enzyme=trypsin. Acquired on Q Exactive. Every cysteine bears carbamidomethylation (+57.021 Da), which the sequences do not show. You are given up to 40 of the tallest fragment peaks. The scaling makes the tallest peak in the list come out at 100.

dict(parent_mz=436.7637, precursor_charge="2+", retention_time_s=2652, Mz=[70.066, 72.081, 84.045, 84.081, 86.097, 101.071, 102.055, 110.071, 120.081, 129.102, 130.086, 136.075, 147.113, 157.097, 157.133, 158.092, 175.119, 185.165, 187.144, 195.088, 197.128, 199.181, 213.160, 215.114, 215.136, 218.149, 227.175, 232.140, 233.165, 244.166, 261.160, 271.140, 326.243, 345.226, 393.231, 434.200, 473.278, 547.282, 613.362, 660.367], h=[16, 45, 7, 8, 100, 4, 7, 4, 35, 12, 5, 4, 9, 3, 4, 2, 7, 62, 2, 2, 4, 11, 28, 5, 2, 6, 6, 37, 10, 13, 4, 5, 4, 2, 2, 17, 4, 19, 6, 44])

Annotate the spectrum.
V immonium 72.081 | L/I immonium 86.097 | y1-NH3 158.092 | y1 175.119 | a2 185.165 | int(IL-CO) 199.181 | b2 213.160 | y2-NH3 215.114 | int(IL) 227.175 | y2 232.140 | b3 326.243 | y4 434.200 | y5 547.282 | y6 660.367

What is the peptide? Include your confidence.
VILISDGR
Match confidence: 0.99
Other candidates: none

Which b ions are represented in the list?
b2 and b3.

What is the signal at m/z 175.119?
Identity of m/z 175.119: y1 - the last residue (R), charge 1+.

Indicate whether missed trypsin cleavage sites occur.
None.